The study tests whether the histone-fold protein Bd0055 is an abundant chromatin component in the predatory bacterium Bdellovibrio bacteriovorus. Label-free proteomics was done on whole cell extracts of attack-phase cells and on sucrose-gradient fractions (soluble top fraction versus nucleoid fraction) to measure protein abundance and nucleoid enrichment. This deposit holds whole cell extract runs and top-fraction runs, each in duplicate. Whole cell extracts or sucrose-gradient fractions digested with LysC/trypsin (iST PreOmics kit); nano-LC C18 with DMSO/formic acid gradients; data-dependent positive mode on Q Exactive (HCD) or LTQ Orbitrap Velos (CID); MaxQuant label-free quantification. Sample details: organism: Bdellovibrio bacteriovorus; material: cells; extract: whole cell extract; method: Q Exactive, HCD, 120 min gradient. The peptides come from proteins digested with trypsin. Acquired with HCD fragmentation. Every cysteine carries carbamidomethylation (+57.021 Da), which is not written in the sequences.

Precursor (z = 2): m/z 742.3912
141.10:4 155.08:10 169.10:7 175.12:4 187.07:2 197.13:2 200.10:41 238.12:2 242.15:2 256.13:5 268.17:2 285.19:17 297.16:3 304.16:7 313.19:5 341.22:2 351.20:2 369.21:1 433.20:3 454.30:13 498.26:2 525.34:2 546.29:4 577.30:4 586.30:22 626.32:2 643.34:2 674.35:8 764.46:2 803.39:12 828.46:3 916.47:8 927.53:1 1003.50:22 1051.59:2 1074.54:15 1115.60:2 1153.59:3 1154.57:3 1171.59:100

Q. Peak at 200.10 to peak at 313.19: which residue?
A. A gap of 113.09 fits leucine or isoleucine (L/I), residue mass 113.08.

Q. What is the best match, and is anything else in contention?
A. AGALPASLEQLEER, 0.99

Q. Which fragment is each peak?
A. internal PA-CO = 141.10, internal PA = 169.10, y1+ = 175.12, b3+ = 200.10, internal PAS-H2O = 238.12, internal QL = 242.15, internal PAS = 256.13, a4+ = 285.19, y2+ = 304.16, b4+ = 313.19, internal LPAS = 369.21, y3+ = 433.20, internal PASLE = 498.26, y4+ = 546.29, y10-H2O++ = 577.30, y10++ = 586.30, internal PASLEQ = 626.32, y5+ = 674.35, y6+ = 803.39, y7+ = 916.47, y8+ = 1003.50, y9+ = 1074.54, y10-H2O+ = 1153.59, y10-NH3+ = 1154.57, y10+ = 1171.59

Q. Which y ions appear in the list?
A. y1, y2, y3, y4, y5, y6, y7, y8, y9 and y10.

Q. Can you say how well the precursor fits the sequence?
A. Taking 742.3912 as the calculated m/z, the error equals 0.0 ppm.

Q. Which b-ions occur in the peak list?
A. b3 and b4.